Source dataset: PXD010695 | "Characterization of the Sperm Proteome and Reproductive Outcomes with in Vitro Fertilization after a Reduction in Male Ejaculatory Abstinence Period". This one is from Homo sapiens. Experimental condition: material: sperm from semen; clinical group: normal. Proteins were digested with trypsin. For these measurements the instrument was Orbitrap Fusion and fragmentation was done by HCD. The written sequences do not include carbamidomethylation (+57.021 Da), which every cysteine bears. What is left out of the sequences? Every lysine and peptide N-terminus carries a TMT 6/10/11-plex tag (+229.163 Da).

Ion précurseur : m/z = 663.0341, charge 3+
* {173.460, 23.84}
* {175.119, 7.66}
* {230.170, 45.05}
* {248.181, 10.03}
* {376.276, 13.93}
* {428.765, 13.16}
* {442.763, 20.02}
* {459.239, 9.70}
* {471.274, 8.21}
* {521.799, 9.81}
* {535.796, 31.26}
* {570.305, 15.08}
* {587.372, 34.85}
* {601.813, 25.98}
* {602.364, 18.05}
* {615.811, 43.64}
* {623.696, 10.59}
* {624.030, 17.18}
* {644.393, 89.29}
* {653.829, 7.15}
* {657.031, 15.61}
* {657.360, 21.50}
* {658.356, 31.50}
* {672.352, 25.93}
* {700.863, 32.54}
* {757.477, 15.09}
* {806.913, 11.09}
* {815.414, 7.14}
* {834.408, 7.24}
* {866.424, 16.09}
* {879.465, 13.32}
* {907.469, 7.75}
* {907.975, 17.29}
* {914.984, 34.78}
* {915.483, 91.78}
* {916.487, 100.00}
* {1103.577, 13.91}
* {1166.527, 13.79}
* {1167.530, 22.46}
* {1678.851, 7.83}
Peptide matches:
* CKHGECIGPNK (confidence 0.99)
Elemental formula: C76[13C]12H146N21[15N]3O23S2
Theoretical neutral mass: 1986.0748 Da
Error: +2.9 ppm
Matched intensity: 43%
Precursor neutral mass: 1986.080 Da
What each peak is:
* {173.460, 23.84} <unassigned>
* {175.119, 7.66} <unassigned>
* {230.170, 45.05} <tag ion>
* {248.181, 10.03} <unassigned>
* {376.276, 13.93} <y1>
* {428.765, 13.16} <unassigned>
* {442.763, 20.02} <b3 2+>
* {459.239, 9.70} <unassigned>
* {471.274, 8.21} <b4 2+>
* {521.799, 9.81} <unassigned>
* {535.796, 31.26} <b5 2+>
* {570.305, 15.08} <unassigned>
* {587.372, 34.85} <y3>
* {601.813, 25.98} <unassigned>
* {602.364, 18.05} <unassigned>
* {615.811, 43.64} <b6 2+>
* {623.696, 10.59} <unassigned>
* {624.030, 17.18} <unassigned>
* {644.393, 89.29} <y4>
* {653.829, 7.15} <unassigned>
* {657.031, 15.61} <prec-H2O 3+>
* {657.360, 21.50} <prec-NH3 3+>
* {658.356, 31.50} <unassigned>
* {672.352, 25.93} <b7 2+>
* {700.863, 32.54} <b8 2+>
* {757.477, 15.09} <y5>
* {806.913, 11.09} <unassigned>
* {815.414, 7.14} <unassigned>
* {834.408, 7.24} <unassigned>
* {866.424, 16.09} <unassigned>
* {879.465, 13.32} <unassigned>
* {907.469, 7.75} <unassigned>
* {907.975, 17.29} <unassigned>
* {914.984, 34.78} <unassigned>
* {915.483, 91.78} <unassigned>
* {916.487, 100.00} <unassigned>
* {1103.577, 13.91} <y8>
* {1166.527, 13.79} <unassigned>
* {1167.530, 22.46} <unassigned>
* {1678.851, 7.83} <unassigned>